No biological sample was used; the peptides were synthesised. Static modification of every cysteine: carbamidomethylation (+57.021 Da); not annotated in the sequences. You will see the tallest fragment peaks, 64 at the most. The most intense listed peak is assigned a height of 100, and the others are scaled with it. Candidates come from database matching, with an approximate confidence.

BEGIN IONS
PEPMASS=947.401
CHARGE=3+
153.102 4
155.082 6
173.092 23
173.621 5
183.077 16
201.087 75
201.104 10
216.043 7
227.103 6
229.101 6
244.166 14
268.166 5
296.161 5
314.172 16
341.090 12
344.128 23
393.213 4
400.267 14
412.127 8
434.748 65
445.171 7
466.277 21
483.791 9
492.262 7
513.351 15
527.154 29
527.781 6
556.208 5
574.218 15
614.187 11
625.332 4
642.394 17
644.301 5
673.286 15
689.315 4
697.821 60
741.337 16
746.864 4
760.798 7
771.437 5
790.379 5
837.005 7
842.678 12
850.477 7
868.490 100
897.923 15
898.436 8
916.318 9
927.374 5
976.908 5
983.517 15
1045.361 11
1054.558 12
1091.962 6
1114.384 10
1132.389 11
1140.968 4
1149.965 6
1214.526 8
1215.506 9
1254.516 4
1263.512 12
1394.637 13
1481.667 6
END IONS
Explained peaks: no ion series assigned
Candidate sequences: none found